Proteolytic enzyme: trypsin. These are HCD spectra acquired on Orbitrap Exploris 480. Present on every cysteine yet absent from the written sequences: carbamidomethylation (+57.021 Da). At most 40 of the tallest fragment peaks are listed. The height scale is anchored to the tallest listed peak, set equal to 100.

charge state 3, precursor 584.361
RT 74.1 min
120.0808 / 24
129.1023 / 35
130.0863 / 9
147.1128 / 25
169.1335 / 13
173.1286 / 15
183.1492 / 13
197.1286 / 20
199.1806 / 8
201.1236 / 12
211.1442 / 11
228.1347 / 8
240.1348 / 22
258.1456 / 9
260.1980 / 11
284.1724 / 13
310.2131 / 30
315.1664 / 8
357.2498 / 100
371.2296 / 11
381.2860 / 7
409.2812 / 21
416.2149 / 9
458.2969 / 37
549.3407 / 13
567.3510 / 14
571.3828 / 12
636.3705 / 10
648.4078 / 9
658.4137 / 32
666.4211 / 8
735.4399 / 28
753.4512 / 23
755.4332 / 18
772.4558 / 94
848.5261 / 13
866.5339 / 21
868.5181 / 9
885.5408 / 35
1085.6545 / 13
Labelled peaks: y1-H2O 129.10, y1-NH3 130.09, y1 147.11, int PV-CO 169.13, int SL-CO 173.13, int PL-CO 183.15, int PV 197.13, int SL 201.12, int PL 211.14, int IN 228.13, b2-H2O 240.13, b2 258.15, y2 260.20, int PVL 310.21, int INS 315.17, y3 357.25, int PVLV 409.28, int NSLT 416.21, y4 458.30, b5-H2O 549.34, b5 567.35, y5 571.38, b6-H2O 648.41, y6 658.41, b6 666.42, b7-H2O 735.44, b7 753.45, y7-NH3 755.43, y7 772.46, b8-H2O 848.53, b8 866.53, y8-NH3 868.52, y8 885.54, y10 1085.65
Peptide candidates:
- EKPVLVSLINSLTPLK, firm, 99%
PTMs: none
Elemental formula: C81H143N19O23
Bonds covered: 12 of 15
Order not fixed by the main ion series: E1-K2, P3-L5